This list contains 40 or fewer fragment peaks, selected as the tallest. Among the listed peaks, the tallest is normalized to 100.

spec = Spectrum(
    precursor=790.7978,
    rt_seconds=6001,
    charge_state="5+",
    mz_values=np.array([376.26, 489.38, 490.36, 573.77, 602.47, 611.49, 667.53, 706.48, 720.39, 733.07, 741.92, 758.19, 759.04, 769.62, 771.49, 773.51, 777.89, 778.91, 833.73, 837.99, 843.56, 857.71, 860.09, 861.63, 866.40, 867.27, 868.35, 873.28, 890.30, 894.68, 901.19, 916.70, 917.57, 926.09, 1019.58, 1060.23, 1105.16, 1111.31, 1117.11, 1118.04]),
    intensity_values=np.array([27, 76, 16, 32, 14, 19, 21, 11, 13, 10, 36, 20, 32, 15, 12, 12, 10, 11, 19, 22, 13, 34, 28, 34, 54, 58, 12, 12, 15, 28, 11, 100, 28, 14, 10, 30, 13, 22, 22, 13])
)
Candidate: (+229.16)-AAGSPSSSDQDEK(+229.16)LPGQDESTAGTSEQNDILK(+229.16), strong
Modifications: a TMT 6/10/11-plex tag on the N-terminus, a TMT 6/10/11-plex tag on K13 and a TMT 6/10/11-plex tag on K32 | Chemical formula: C155[13C]12H272N41[15N]3O65 | Mass error: -3.0 ppm | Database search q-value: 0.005 | Source protein: Protein PRRC2C (PRRC2C, Q9Y520) | Taxon: Homo sapiens
Fragment matches: 376.26 is y1, 489.38 is y2, 490.36 is y2 iso1, 602.47 is y3, 667.53 is y10^2+, 860.09 is b13^2+, 861.63 is y14^2+, 916.70 is b14^2+, 1060.23 is y18^2+

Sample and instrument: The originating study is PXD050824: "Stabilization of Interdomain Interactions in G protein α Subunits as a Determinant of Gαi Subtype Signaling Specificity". The biological material was derived from Homo sapiens. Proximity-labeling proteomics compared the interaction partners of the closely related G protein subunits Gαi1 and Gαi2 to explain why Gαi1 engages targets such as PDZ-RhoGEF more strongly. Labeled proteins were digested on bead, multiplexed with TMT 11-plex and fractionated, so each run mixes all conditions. enzyme=trypsin. Spectra were acquired by CID fragmentation; the instrument was Orbitrap Fusion. MS2 resolution: low (0.5 m/z tolerance).